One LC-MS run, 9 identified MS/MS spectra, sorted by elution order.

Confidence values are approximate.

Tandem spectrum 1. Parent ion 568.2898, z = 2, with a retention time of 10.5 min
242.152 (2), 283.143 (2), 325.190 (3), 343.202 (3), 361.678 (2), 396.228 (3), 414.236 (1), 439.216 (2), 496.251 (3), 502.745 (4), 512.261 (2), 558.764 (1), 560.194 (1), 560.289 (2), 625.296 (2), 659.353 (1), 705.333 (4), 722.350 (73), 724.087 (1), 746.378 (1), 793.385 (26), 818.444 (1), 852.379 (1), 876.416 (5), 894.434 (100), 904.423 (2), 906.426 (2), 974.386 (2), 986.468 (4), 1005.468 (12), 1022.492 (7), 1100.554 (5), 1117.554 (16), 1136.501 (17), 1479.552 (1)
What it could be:
- IQTAPEGTYR: 0.99
Share of listed intensity explained: 79% | Bonds covered: 6 of 9
Explained peaks:
  242.152 b2
  325.190 b3-H2O
  343.202 b3
  361.678 y6++
  396.228 b4-H2O
  414.236 b4
  496.251 y4
  502.745 y9-H2O++
  625.296 y5
  722.350 y6
  793.385 y7
  876.416 y8-H2O
  894.434 y8
  1005.468 y9-NH3
  1022.492 y9

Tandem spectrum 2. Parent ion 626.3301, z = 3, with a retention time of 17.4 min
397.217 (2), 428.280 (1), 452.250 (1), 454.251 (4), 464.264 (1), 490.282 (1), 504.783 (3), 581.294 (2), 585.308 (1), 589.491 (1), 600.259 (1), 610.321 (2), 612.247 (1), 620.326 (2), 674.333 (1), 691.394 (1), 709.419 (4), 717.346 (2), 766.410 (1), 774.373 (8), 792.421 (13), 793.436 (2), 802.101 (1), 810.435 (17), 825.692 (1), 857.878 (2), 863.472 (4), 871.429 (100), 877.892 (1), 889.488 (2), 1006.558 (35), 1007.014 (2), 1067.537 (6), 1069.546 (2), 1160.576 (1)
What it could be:
- KPSPEAVTPVPGGGEGELR: 0.90
Share of listed intensity explained: 84% | Bonds covered: 6 of 18
Explained peaks:
  454.251 b9++
  581.294 internal PSPEAV
  585.308 y5-H2O
  610.321 b6
  620.326 prec-H2O+++
  717.346 y7
  774.373 y8
  792.421 b8-H2O
  810.435 b8
  871.429 y9
  889.488 b9-H2O
  1006.558 b10
  1067.537 y11

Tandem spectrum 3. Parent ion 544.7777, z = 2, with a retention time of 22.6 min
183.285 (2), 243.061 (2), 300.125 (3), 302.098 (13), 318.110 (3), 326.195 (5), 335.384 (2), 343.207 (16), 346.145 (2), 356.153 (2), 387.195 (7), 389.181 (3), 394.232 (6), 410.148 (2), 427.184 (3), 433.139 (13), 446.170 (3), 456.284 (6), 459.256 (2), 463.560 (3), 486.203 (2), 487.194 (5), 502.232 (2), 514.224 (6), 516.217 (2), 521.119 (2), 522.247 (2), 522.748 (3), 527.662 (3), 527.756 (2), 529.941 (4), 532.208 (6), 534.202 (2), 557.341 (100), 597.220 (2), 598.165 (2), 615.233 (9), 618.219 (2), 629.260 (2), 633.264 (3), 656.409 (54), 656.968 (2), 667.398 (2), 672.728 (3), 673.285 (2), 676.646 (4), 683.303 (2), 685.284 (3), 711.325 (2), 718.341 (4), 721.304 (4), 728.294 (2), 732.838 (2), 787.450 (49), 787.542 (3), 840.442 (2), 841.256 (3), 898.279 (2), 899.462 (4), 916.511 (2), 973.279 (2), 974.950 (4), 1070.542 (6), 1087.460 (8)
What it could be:
- DGEMVTLPAR: 0.99
Share of listed intensity explained: 61% | Bonds covered: 4 of 9
Explained peaks:
  302.098 b3
  318.110 internal GEM
  343.207 y3
  394.232 y7++
  433.139 b4
  532.208 b5
  557.341 y5
  656.409 y6
  787.450 y7
  899.462 y8-NH3

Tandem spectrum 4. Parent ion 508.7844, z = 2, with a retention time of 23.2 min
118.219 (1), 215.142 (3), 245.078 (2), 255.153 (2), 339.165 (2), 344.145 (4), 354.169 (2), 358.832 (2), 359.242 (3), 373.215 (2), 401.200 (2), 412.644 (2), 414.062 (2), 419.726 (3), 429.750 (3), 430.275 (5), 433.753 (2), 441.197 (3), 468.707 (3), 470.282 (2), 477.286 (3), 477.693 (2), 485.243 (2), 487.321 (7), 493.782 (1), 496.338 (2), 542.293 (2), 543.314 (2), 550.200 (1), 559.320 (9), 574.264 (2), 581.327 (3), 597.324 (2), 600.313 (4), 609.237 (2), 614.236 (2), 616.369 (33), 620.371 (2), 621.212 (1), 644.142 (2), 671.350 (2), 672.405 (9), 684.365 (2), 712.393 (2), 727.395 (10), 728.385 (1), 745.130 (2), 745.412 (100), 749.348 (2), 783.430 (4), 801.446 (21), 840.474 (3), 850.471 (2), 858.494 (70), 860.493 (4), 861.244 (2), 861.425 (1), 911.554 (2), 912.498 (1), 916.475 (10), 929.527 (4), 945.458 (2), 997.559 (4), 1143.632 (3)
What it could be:
- SALEEINLK: 0.98
Share of listed intensity explained: 60% | Bonds covered: 5 of 8 | Protein: 60S ribosomal protein (AM587_10010919, W2GLV7)
Explained peaks:
  373.215 y6++
  401.200 b4
  429.750 y7++
  487.321 y4
  616.369 y5
  727.395 y6-H2O
  728.385 y6-NH3
  745.412 y6
  840.474 y7-H2O
  858.494 y7
  912.498 y8-NH3
  929.527 y8
Likely co-fragmented peptide: VDELEAALR, 2+, precursor 508.27. Ions: b3 344.145, y3 359.242, y4 430.275, y5 559.320, y6 672.405, y7 801.446, y8 916.475

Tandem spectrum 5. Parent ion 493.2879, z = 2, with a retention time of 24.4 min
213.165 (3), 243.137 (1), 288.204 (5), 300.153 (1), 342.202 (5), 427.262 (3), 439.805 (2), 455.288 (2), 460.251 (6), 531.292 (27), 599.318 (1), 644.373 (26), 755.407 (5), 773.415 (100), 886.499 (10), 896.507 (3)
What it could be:
- VIEIAGDLR: 0.99
Share of listed intensity explained: 93% | Bonds covered: 6 of 8
Explained peaks:
  288.204 y2
  342.202 b3
  455.288 b4
  460.251 y4
  531.292 y5
  644.373 y6
  755.407 y7-H2O
  773.415 y7
  886.499 y8

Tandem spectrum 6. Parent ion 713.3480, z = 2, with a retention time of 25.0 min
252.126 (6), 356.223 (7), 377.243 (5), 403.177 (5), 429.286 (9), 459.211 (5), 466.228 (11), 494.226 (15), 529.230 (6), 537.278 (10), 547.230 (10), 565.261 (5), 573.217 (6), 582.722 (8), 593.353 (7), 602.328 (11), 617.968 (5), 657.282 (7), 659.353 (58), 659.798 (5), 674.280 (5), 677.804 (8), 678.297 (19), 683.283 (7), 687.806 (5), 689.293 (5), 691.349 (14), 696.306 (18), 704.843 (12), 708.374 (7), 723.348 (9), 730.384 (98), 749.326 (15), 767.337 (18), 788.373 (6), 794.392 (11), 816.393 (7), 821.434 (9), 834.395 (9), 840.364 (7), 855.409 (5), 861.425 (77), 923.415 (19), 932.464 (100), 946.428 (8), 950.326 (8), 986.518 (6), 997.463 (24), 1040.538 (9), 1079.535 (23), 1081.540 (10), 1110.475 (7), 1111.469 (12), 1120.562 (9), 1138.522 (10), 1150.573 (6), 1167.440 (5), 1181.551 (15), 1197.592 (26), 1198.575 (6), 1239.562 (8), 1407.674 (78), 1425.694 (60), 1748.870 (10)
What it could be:
- TSSAFAMAGQDALR: 0.99
Share of listed intensity explained: 47% | Bonds covered: 7 of 13
Explained peaks:
  466.228 a5
  494.226 b5
  565.261 b6
  602.328 y5
  659.353 y6
  678.297 b7-H2O
  696.306 b7
  704.843 prec-NH3++
  730.384 y7
  749.326 b8-H2O
  767.337 b8
  861.425 y8
  932.464 y9
  1079.535 y10
  1150.573 y11

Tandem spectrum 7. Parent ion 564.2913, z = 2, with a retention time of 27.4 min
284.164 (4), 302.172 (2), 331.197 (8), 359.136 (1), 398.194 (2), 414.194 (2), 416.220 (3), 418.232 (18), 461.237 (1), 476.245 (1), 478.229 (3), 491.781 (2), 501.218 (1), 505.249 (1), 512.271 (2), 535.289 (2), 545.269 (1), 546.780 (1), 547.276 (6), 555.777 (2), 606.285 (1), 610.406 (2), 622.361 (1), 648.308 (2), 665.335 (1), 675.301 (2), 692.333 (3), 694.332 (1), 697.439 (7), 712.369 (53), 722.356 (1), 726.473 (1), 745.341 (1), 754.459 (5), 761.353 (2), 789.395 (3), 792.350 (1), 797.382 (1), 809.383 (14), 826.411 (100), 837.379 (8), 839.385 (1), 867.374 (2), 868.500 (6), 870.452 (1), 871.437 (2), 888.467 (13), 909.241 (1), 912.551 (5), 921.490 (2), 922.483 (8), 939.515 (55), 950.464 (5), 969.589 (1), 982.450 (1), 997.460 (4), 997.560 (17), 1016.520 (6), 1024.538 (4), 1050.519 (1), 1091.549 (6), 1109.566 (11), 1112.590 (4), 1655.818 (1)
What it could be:
- STINFFSPSK: 0.90
Share of listed intensity explained: 51% | Bonds covered: 4 of 9
Explained peaks:
  284.164 b3-H2O
  302.172 b3
  331.197 y3
  416.220 b4
  418.232 y4
  512.271 y9-NH3++
  545.269 b5-H2O
  555.777 prec-NH3++
  692.333 b6-H2O
  712.369 y6
  797.382 b7
  809.383 y7-NH3
  826.411 y7
  921.490 y8-H2O
  922.483 y8-NH3

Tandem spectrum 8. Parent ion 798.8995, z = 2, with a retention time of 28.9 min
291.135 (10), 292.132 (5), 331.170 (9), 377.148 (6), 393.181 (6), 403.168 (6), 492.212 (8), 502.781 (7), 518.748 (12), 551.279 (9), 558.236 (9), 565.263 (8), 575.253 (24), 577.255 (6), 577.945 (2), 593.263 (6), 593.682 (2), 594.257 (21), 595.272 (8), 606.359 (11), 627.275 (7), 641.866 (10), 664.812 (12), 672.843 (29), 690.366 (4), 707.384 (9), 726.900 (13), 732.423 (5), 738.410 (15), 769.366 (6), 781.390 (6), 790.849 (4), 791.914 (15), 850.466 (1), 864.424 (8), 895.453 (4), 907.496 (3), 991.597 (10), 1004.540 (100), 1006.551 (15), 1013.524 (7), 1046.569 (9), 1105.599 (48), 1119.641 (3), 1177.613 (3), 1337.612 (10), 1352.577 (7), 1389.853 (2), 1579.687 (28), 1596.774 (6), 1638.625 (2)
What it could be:
- SFGEATPGLDQYAIK: 0.90
Share of listed intensity explained: 44% | Bonds covered: 6 of 14
Explained peaks:
  292.132 b3
  403.168 b4-H2O
  492.212 b5
  502.781 y9++
  565.263 a6
  575.253 b6-H2O
  593.263 b6
  672.843 y13-H2O++
  850.466 y7
  907.496 y8
  1004.540 y9
  1105.599 y10
  1337.612 b13

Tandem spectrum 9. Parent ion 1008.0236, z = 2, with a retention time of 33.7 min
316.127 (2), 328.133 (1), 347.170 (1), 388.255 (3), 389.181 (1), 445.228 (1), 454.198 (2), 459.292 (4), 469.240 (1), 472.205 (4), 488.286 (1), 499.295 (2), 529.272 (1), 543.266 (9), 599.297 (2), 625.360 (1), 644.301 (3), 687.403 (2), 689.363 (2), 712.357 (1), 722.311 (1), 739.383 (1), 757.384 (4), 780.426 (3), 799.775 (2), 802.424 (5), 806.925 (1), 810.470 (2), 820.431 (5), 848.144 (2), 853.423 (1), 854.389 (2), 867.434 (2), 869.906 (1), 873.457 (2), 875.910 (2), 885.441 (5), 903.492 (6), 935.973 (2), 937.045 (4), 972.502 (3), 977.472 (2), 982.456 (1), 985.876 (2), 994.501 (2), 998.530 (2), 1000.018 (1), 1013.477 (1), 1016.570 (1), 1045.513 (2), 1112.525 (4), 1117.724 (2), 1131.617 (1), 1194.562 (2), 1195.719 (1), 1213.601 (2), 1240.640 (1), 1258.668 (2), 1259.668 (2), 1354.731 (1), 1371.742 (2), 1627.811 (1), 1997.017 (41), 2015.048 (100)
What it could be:
- AAQSNATIQNLTDEVAQLK: 0.99
Share of listed intensity explained: 57% | Bonds covered: 10 of 18
Explained peaks:
  388.255 y3
  454.198 b5-H2O
  459.292 y4
  644.301 b7
  687.403 y6
  739.383 b8-H2O
  757.384 b8
  802.424 y7
  820.431 y15-H2O++
  867.434 b9-H2O
  885.441 b9
  903.492 y8
  972.502 y18++
  982.456 b10-NH3
  1016.570 y9
  1213.601 b12
  1240.640 y11-H2O
  1258.668 y11
  1259.668 y11 iso1
  1354.731 y12-NH3
  1371.742 y12
  1627.811 b16
  2015.048 prec

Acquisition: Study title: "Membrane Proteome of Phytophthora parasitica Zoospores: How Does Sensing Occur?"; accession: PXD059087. Species: Phytophthora nicotianae. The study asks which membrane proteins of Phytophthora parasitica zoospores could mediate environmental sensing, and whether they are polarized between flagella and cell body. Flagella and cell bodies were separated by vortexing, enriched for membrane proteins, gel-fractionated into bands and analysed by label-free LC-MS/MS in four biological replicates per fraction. Sample details: material: zoospore cell body membrane fraction; time: zoospore stage; medium: V8 liquid medium, then 2% water agar for 7 days, zoospores released in water; extract: membrane-enriched (Mem-PER), SDS-PAGE gel band in-gel tryptic digest. Digestion protease: trypsin. The instrument used was timsTOF Pro.